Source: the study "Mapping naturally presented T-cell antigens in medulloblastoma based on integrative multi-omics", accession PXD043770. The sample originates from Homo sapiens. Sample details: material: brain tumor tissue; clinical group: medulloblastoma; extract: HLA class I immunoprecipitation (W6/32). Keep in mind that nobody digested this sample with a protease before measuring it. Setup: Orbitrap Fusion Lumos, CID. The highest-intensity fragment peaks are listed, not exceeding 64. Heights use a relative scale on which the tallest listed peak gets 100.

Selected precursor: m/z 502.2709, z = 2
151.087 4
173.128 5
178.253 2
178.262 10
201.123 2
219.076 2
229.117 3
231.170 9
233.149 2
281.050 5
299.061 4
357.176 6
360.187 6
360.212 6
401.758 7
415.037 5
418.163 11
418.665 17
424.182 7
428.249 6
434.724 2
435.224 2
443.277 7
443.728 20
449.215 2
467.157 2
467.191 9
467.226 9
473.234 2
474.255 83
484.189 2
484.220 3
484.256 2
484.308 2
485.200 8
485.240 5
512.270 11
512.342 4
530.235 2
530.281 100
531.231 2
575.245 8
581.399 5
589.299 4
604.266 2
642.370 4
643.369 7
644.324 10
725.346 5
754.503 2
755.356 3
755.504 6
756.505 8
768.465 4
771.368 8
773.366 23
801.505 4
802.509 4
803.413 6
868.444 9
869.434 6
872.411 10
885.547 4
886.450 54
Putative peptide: SLTDINELV (prob. 0.98)
Mods: none | Molecular formula: C43H74N10O17 | Precursor mass error: +3.9 ppm | Explained intensity: 56% | Bonds covered: 5 of 8 | Protein match: Laminin subunit beta-2 (LAMB2, P55268) | Location: 1401-1409 | Protein's organism: Homo sapiens
Peaks accounted for:
mz,ion
173.128,a2
201.123,b2
229.117,internal DI
231.170,y2
357.176,internal INE
360.212,y3
474.255,y4
512.270,b5-H2O
530.281,b5
644.324,b6
755.356,b7-H2O
773.366,b7
803.413,y7
868.444,b8-H2O
886.450,b8